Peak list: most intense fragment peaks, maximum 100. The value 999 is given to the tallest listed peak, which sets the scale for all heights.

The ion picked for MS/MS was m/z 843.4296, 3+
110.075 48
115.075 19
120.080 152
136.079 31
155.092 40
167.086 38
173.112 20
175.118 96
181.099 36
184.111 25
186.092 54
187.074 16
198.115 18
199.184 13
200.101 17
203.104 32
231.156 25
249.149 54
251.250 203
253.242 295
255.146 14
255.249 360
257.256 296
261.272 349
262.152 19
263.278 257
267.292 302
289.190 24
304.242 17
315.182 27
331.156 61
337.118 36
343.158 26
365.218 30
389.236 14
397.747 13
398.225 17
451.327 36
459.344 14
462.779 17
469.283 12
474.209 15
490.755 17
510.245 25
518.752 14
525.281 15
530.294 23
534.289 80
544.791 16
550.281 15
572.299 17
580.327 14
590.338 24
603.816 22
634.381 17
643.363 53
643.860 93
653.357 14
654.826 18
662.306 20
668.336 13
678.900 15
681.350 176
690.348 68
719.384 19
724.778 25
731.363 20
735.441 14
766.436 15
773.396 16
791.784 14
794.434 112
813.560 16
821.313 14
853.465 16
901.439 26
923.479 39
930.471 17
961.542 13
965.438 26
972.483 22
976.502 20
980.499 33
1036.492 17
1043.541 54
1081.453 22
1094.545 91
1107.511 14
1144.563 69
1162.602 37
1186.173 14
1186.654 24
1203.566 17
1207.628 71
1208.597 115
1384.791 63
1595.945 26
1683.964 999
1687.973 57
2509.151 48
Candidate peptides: {"[+304.2071]-GGDFLEGNIITAAQM[+15.9949]SQVNSR": "confident, 99%"}
PTMs: a TMTpro tag on the N-terminus and oxidation on M15
Calculated monoisotopic mass: 2527.2661 Da
Explained intensity: 18%
Bonds covered: 13 of 20
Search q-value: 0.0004
Observed mass: 2527.267 Da
Residues the ladder does not order: G1-D3, I10-T11, Q14-M15, S16-N19
Peaks accounted for:
y1	175.118
y2	262.152
y6	690.348
y8	965.438
y9	1036.492
y9(2+)	518.752
y10	1107.511
b3	534.289
b4	681.350
b5	794.434
b6	923.479
b7	980.499
b8	1094.545
b9	1207.628
y9-CH4SO	972.483
y11-CH4SO	1144.563
a4	653.357
a5	766.436
imm. F	120.080

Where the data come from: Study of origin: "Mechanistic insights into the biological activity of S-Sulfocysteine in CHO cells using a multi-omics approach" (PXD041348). Organism: Cricetulus griseus. Cleavage enzyme: trypsin. Acquisition was done on timsTOF Pro.